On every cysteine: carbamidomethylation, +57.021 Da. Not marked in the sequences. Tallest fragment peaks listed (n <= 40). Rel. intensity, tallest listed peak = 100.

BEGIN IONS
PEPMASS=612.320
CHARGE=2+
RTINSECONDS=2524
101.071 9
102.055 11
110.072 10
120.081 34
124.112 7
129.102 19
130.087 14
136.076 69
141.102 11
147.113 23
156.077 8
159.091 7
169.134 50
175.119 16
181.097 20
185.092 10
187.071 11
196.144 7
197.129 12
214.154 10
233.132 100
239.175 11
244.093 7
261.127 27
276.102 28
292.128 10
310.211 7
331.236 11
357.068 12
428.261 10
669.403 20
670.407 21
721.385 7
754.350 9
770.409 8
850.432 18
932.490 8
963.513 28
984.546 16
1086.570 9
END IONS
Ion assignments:
102.055,immonium E
120.081,immonium F
129.102,y1-H2O
130.087,y1-NH3
147.113,y1
197.129,b2-CH4SO
233.132,a2
261.127,b2
310.211,b3-CH4SO
331.236,y3
721.385,y6
850.432,y7
963.513,y8
Rank 1: M[+15.9949]IIENFEALK
Confidence: confident
Modifications: oxidation on M1 | Elemental formula: C55H90N12O17S | Calculated monoisotopic mass: 1222.6268 Da | Explained intensity: 43% | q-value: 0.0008 | Protein: RNA-binding protein 26 (RBM26, Q5T8P6) | Position in protein: 5-14 | Species: Homo sapiens | Observed mass: 1222.625 Da | Order not fixed by the main ion series: M1-I2, N5-E7, A8-L9

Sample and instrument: The sample was taken from Homo sapiens. Experimental condition: strain: SH-SY5Y; material: cells; genotype: TurboID-TDP43 wild type; extract: streptavidin pull-down. The proteins had been digested by trypsin. The fragmentation method was HCD, and the measurements were made on Q Exactive.